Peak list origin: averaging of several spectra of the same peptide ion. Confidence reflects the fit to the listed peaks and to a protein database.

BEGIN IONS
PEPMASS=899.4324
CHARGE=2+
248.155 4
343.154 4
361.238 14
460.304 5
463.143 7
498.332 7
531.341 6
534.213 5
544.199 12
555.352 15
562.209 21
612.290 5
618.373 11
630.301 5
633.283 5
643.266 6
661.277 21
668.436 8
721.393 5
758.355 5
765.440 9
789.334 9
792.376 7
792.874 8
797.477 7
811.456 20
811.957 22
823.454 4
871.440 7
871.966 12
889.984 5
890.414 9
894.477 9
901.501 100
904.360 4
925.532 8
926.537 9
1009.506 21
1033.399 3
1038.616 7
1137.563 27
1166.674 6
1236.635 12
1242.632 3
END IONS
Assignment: VDMSEVQDEFSAVITK [99%]
Modifications: none | Chemical formula: C77H124N18O29S | Calculated monoisotopic mass: 1796.8502 Da | Intensity explained: 48% | Bonds covered: 11 of 15 | Stretches of unproven order: V1-D2, M3-E5, T15-K16
Matched peaks:
y10 1137.563
b5 562.209
y9 1009.506
b6 661.277
y3 361.238
b5-H2O 544.199
y11 1236.635
y6 618.373
y7 765.440
y8 894.477
b7 789.334
p-H2O++ 890.414
y14++ isotope 792.874
y14++ 792.376
int DMSE 463.143
b6-H2O 643.266
y5 531.341
a6 633.283
a5 534.213
y4 460.304
y2 248.155
b8 904.360
int VQD 343.154
b9 1033.399

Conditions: Derived from Zea mays. Fragmentation method: CID.